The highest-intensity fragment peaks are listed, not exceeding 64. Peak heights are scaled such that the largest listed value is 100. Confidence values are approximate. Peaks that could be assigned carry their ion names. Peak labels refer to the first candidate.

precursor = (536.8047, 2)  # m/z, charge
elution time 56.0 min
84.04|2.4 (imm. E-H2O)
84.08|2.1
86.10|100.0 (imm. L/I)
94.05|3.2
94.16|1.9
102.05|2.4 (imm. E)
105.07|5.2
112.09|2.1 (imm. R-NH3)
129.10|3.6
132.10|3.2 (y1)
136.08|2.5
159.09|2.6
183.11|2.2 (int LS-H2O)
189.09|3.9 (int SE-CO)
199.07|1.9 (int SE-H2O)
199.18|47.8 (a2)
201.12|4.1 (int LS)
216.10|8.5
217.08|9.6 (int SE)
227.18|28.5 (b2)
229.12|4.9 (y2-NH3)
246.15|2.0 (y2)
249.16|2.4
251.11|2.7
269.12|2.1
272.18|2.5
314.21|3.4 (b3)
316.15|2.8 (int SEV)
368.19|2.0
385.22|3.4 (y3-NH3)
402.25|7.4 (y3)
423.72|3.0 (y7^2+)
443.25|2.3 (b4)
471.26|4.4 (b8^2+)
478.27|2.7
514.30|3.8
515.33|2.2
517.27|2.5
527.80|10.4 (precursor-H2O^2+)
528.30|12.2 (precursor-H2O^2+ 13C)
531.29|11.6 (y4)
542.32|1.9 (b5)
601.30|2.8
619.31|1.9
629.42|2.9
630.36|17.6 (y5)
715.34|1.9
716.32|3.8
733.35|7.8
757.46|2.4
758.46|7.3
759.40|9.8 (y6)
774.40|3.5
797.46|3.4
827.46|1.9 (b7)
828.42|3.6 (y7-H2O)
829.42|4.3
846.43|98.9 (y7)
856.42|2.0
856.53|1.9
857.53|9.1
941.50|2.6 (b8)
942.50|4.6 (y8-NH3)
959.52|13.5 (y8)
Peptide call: ILSEVERNL (prob. 0.99)
Modifications: none
Error: +2.3 ppm
Intensity explained: 80%
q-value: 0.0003
Source protein: T-complex protein 1 subunit gamma (CCT3, P49368)
Residues: 383-391
Observed mass: 1071.595 Da

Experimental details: The sample was prepared from Homo sapiens. Experimental condition: run type: fraction series; strain: SK-N-MC expressing HLA-A*02:01; material: cells; health: Ewing sarcoma; treatment: interferon gamma; dose: 100 IU/mL; time: 24 h; extract: HLA class I peptides (bb7.2 immunoprecipitation); fraction: 9. Note that the peptides were measured with no protease digestion. Fragment spectra were generated by HCD and measured on Orbitrap Fusion.